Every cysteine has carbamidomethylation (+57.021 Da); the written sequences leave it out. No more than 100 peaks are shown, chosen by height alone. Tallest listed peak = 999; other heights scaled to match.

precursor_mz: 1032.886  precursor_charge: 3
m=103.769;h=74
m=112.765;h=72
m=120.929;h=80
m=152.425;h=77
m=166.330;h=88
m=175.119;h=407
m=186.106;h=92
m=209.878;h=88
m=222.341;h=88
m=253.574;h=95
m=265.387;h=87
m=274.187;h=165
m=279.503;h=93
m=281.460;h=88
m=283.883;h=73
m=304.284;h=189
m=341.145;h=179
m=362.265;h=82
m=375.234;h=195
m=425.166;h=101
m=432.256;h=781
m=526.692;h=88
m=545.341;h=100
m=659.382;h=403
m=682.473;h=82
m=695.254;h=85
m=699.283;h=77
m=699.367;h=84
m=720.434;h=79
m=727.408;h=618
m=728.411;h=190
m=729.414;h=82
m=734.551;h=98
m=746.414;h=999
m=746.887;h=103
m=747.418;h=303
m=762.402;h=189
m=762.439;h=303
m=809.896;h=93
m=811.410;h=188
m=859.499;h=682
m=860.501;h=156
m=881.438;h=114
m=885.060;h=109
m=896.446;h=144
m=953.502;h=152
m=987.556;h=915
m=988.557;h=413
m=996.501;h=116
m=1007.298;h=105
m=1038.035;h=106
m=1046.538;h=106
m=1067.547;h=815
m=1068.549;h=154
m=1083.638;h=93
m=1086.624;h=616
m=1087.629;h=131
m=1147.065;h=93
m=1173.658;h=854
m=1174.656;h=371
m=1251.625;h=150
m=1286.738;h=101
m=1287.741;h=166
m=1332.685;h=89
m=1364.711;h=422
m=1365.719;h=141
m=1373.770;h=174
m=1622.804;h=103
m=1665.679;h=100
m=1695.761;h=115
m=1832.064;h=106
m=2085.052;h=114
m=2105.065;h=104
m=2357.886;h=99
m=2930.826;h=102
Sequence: RLLQSEPENPSLQETSLSVQLSNLGTVR at M+1
Match confidence: fairly high
Mods: none; Chemical formula: C131H223N39O47; Calculated mass: 3094.6259 Da; Backbone bonds with an ion: 20 of 27; Species: Homo sapiens; Observed mass: 3095.636 Da (M+1 peak); Order not fixed by the main ion series: R1-E6, P7-E8, P10-S11
Assigned peaks: {"175.119": "y1", "274.187": "y2", "341.145": "int. PEN", "375.234": "y3", "432.256": "y4", "545.341": "y5", "659.382": "y6", "727.408": "b6", "728.411": "b6 iso1", "729.414": "b6 iso2", "746.414": "y7", "746.887": "b13++", "747.418": "y7 iso1", "811.410": "b14++", "859.499": "y8", "860.501": "y8 iso1", "896.446": "b16-H2O++", "953.502": "b8", "987.556": "y9", "988.557": "y9 iso1", "996.501": "b18-H2O++", "1067.547": "b9", "1068.549": "b9 iso1", "1086.624": "y10", "1087.629": "y10 iso1", "1173.658": "y11", "1174.656": "y11 iso1", "1251.625": "b11", "1286.738": "y12", "1287.741": "y12 iso1", "1332.685": "b24++", "1364.711": "b12", "1365.719": "b12 iso1", "1373.770": "y13"}

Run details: Sample from Homo sapiens. Conditions of this sample: strain: U2OS; material: cells; extract: SUMO-modified peptides enriched; method: Q Exactive HF, fractionated; fraction: fraction 5. Enzyme: trypsin. Peptide fragmentation: HCD.